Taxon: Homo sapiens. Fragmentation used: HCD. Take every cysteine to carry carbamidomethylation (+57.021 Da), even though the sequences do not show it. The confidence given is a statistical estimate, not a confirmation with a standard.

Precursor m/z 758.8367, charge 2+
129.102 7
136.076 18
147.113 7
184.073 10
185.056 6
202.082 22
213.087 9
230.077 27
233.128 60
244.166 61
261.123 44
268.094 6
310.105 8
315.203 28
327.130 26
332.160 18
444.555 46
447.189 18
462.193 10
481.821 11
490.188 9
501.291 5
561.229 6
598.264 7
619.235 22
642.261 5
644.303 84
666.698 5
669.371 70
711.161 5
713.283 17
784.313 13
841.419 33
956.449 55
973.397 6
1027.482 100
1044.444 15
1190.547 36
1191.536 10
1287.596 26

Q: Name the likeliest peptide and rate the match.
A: NDPYADGDPAWAPK
Match probability: 99%
Runners-up: none found

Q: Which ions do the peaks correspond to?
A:
129.10	y_1-H2O
136.08	immonium Y
147.11	y_1
202.08	a_2
213.09	int DP
230.08	b_2
233.13	int PY-CO
244.17	y_2
261.12	int PY
310.11	b_3-NH3
315.20	y_3
327.13	b_3
332.16	int PYA
447.19	int DPYA
490.19	b_4
561.23	b_5
619.24	int PYADGD
644.30	y_12 2+
669.37	y_6
841.42	y_8
956.45	y_9
1027.48	y_10
1190.55	y_11
1287.60	y_12

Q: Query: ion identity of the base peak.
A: m/z 1027.482 is assigned as y_10, that is, the last 10 residues (ADGDPAWAPK), charge 1+.

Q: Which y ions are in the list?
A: y1, y2, y3, y6, y8, y9, y10, y11 and y12.

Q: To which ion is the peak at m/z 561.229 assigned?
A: It is b_5 at m/z 561.229: the first 5 residues (NDPYA), charge 1+.